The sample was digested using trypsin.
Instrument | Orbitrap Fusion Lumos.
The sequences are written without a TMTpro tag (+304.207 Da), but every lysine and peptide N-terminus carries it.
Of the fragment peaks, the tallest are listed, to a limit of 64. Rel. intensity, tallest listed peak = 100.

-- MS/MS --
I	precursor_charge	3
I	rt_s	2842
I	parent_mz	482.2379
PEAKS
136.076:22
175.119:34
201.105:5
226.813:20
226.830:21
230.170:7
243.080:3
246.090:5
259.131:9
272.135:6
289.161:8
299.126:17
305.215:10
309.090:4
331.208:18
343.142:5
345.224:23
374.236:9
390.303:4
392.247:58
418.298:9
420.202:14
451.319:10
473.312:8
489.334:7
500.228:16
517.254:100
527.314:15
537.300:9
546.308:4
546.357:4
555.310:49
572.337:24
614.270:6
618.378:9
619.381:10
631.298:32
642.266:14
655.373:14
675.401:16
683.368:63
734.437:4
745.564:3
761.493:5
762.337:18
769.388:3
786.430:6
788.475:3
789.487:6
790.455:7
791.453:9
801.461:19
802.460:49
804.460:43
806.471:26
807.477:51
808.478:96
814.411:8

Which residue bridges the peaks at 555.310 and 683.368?
The spacing of 128.058 matches glutamine (Q), whose residue mass is 128.059.

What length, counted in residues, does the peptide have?
Residues: 9.

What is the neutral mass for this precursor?
Taking the proton mass 1.00728 off the m/z and then multiplying by 3 gives 1443.692 Da.

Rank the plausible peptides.
SYQMNPMNR
Probability: 99%

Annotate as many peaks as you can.
- 136.076: imm Y
- 175.119: y1
- 246.090: int. MN
- 259.131: y4 2+
- 272.135: y2-NH3
- 289.161: y2
- 305.215: cleaved tag
- 343.142: int. MNP
- 392.247: b1
- 420.202: y3
- 500.228: y4-NH3
- 517.254: y4
- 527.314: a2
- 537.300: b2-H2O
- 555.310: b2
- 614.270: y5-NH3
- 631.298: y5
- 655.373: a3
- 683.368: b3
- 762.337: y6
- 814.411: b4

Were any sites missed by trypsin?
None were missed.